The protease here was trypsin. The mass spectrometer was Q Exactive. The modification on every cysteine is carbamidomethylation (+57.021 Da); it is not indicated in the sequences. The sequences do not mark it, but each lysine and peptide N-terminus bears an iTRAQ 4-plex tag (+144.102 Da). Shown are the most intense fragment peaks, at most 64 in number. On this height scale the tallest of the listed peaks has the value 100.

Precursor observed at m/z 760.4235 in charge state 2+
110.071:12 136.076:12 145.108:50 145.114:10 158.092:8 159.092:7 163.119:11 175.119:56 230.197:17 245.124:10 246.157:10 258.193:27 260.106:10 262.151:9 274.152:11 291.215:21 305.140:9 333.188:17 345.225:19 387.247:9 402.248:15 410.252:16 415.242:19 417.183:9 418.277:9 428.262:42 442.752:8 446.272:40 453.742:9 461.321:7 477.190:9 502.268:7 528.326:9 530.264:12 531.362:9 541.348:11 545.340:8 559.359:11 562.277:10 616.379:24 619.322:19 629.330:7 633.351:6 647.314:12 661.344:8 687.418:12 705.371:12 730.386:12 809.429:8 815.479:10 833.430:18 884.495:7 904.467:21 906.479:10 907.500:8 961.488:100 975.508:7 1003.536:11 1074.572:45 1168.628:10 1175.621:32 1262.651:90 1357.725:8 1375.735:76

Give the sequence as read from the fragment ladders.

For the precursor at m/z 760.4235 in charge state 2+, the neutral mass is 1518.832 Da.

y series, C-terminal end first, starting from the mass of water plus a proton (19.018):
y1 175.119: +156.101 = R
y2 262.151: +87.032 = S
y3 333.188: +71.037 = A
y5 545.340: +212.152 = maybe L/I + V; order not shown
y6 705.371: +160.031 = C(+57.02)
y7 833.430: +128.059 = Q
y8 904.467: +71.037 = A
y9 961.488: +57.021 = G
y11 1175.621: +214.133 = maybe L/I + T; order not shown
y12 1262.651: +87.030 = S
Beyond the last y ion, up to the whole peptide (MH+): 257.19 = L/I with the terminal +144.10

The b ladder begins at 1.007 (a proton) and is read from the N-terminus:
b1 258.193: +257.186 = L/I with the terminal +144.10
b2 345.225: +87.032 = S
b3 446.272: +101.047 = T
b4 559.359: +113.087 = L/I
b5 616.379: +57.020 = G
b6 687.418: +71.039 = A
b7 815.479: +128.061 = Q
b8 975.508: +160.029 = C(+57.02)
b9 1074.572: +99.064 = V

The complement of y 333.188 lies 113.09 from b 1074.572: L/I

Peptide matched to the spectrum: LSTLGAQCVIASR, computed mass 1518.831 Da. The mass differences alone cannot distinguish L from I.

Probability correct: 0.99
Marked peaks:
| m/z | ion |
|---|---|
| 175.119 | y1 |
| 262.151 | y2 |
| 333.188 | y3 |
| 545.340 | y5 |
| 705.371 | y6 |
| 833.430 | y7 |
| 904.467 | y8 |
| 961.488 | y9 |
| 1175.621 | y11 |
| 1262.651 | y12 |
| 258.193 | b1 |
| 345.225 | b2 |
| 446.272 | b3 |
| 559.359 | b4 |
| 616.379 | b5 |
| 687.418 | b6 |
| 815.479 | b7 |
| 975.508 | b8 |
| 1074.572 | b9 |
| 158.092 | y1-NH3 |
| 245.124 | y2-NH3 |
| 428.262 | b3-H2O |
| 541.348 | b4-H2O |
| 230.197 | a1 |
| 418.277 | a3 |
| 531.362 | a4 |
| 260.106 | internal-CV |
| 145.108 | cleaved tag |